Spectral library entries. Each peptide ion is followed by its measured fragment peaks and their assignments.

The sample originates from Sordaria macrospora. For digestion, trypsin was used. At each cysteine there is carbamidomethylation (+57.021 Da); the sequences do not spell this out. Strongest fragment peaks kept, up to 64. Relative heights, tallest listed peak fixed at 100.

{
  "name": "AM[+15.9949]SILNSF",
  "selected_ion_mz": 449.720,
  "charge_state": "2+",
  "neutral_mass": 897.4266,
  "mz": [70.066,72.081,86.097,87.056,120.081,126.459,127.087,129.102,138.055,143.118,147.113,155.081,157.061,166.086,167.045,171.113,173.128,174.088,184.072,197.544,201.123,202.053,202.082,207.112,219.080,224.141,227.174,228.134,235.078,235.107,253.118,261.155,288.100,296.194,304.128,306.111,311.146,330.146,348.157,349.150,350.133,373.191,374.175,374.234,391.198,401.186,401.282,417.209,419.195,428.250,440.782,445.275,462.234,468.281,486.277,504.280,507.325,514.267,516.317,532.280,544.345,629.394,657.422,728.463],
  "intensity": [3,17,66,13,100,3,3,8,48,15,4,3,7,96,10,9,8,4,3,5,12,17,8,13,28,2,2,7,3,15,37,8,28,2,15,19,6,2,8,9,6,14,2,3,9,34,4,2,19,3,5,5,4,3,3,7,3,10,3,8,3,9,4,8],
  "annotation": ["","","Imm-L/I","Imm-N","Imm-F","","","","","","","b2-CH4SO","","y1","","","internal-SI-CO","internal-NS-CO","internal-NS-H2O","","internal-SI","","internal-NS","","b2","","internal-IL","internal-LN","","y2-H2O","y2","","b3-H2O","","","b3","","internal-M[+15.9949]SI-H2O","internal-M[+15.9949]SI","y3-H2O","y3-NH3","","","","a4","b4-H2O","","","b4","internal-SILN","","","y4-H2O","b5-CH4SO","","","","b5-H2O","","b5","","","",""]
}
Confidence: 99%

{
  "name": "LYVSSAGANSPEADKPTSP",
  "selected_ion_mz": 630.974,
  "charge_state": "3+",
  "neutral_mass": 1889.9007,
  "mz": [130.084,136.076,183.112,185.092,185.165,199.107,201.123,203.103,211.108,213.160,227.102,229.119,240.098,249.159,252.109,258.107,268.129,277.154,286.141,293.217,294.181,298.140,311.135,340.151,356.157,374.167,401.198,413.167,468.209,488.210,489.277,524.765,529.298,539.237,540.251,541.260,575.241,590.326,600.293,611.325,628.294,644.320,650.351,659.277,674.308,703.407,710.395,715.359,739.355,774.446,797.419,808.386,826.393,844.407,902.497,903.508,934.477,941.457,950.451,967.485,1028.478,1031.527,1032.551,1048.516],
  "intensity": [6,52,10,6,17,13,25,19,12,8,17,9,12,88,7,12,7,67,8,12,17,8,7,8,8,6,19,16,8,6,18,13,10,8,7,26,7,44,10,7,7,9,12,7,8,39,7,24,6,38,18,12,40,15,11,24,13,100,8,9,11,9,32,18],
  "annotation": ["","Imm-Y","","y2-H2O","","internal-PT","","y2","","","internal-PE","","","a2","","","","b2","y3-H2O","","","internal-PEA","","","","","y4","internal-PEAD","","","","","y5","","","internal-PEADK","","","","","","y6","","","","","","y7","","","","","y8-H2O","y8","","","","y9","b10","","y10","","",""]
}
Confidence: 99%

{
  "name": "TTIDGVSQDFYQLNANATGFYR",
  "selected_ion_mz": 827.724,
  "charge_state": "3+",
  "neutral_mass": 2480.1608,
  "mz": [175.121,181.097,199.107,203.102,227.102,228.097,232.140,244.129,274.103,292.128,298.140,298.174,331.124,338.181,345.224,369.175,383.229,411.223,416.261,438.200,478.189,496.314,524.308,526.249,529.344,542.272,551.285,553.224,569.292,571.234,587.304,616.376,638.337,643.319,656.325,666.306,673.397,684.320,709.389,714.358,732.912,744.435,779.394,841.452,858.478,882.395,899.433,917.419,971.562,982.505,996.456,1013.478,1046.486,1064.485,1084.646,1109.540,1126.562,1155.684,1237.602,1254.619,1284.729,1381.773,1417.687,1418.705],
  "intensity": [6,4,6,6,21,4,10,4,6,6,27,5,7,5,7,5,7,17,8,4,4,3,8,4,5,15,7,10,9,6,5,6,4,19,3,17,35,8,3,16,5,27,6,4,99,4,29,8,93,4,10,54,4,7,56,10,25,45,5,10,11,100,3,3],
  "annotation": ["y1","","","b2","","","","internal-GVS","","","","b3-H2O","internal-SQD","y2","","","","","","","internal-SQDF","","","","","y4","","","b6-H2O","","b6","","","y5","b7-H2O","","","","","y6","","","","","","","y8","b9","","","y9-NH3","y9","b10-H2O","b10","","y10-NH3","y10","","y11-NH3","y11","","","y12",""]
}
Confidence: 99%

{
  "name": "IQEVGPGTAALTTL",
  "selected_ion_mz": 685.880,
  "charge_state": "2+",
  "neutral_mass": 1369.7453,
  "mz": [131.118,132.103,136.076,157.097,175.107,185.092,187.144,196.322,197.128,203.102,215.139,225.123,233.150,238.118,242.149,256.130,258.109,268.164,272.160,295.140,298.176,316.187,334.196,354.165,357.173,369.211,371.193,398.204,418.220,437.214,455.225,470.259,493.276,511.287,527.280,538.263,550.297,554.291,568.308,594.315,649.364,651.340,667.377,669.351,683.343,705.326,750.409,752.397,764.393,778.409,782.408,796.412,811.413,835.424,844.481,853.441,865.468,879.463,883.486,901.489,906.455,924.477,1019.554,1120.585],
  "intensity": [15,22,4,5,11,14,11,13,10,49,20,18,98,6,100,5,18,7,14,11,21,13,20,5,6,6,76,15,24,6,11,19,7,9,10,6,22,7,20,16,6,19,9,8,5,5,5,6,8,5,7,6,5,14,6,26,13,6,9,13,21,44,5,6],
  "annotation": ["","y1","","internal-VG","internal-TT-CO","internal-TT-H2O","","","","internal-TT","y2-H2O","b2-NH3","y2","internal-PGT-H2O","b2","internal-PGT","internal-QE","","","","","y3-H2O","y3","b3-NH3","","","b3","internal-PGTAA","","","","b4","","internal-PGTAAL","b5","","","","","","","","","","","","","","b8-H2O","","b8","","","b9-H2O","y9","b9","","","y10-H2O","y10","b10-H2O","b10","b11-H2O","b12-H2O"]
}
Confidence: 99%

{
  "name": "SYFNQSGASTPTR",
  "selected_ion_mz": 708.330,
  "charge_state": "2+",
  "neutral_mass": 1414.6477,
  "mz": [101.071,102.351,110.072,120.081,126.422,126.431,126.447,126.466,128.475,129.102,130.086,136.076,147.112,163.227,171.111,175.119,185.128,189.913,223.107,225.273,244.164,251.103,258.145,262.117,276.159,301.791,373.220,398.169,453.222,454.614,474.265,561.299,632.335,644.372,659.226,659.338,689.359,776.388,887.415,904.440,1001.463,1018.494,1063.129,1165.554],
  "intensity": [8,4,7,52,5,4,7,6,4,33,10,23,13,4,5,17,5,4,62,4,8,46,5,19,4,17,31,5,5,5,8,19,12,7,6,98,58,100,9,31,11,50,7,27],
  "annotation": ["Imm-Q","","","Imm-F","","","","","","","","Imm-Y","","","","y1","","","a2","","","b2","","internal-FN","","","y3","b3","","","y4","y5","y6","","","","y7","y8","y9-NH3","y9","y10-NH3","y10","","y11"]
}
Confidence: 99%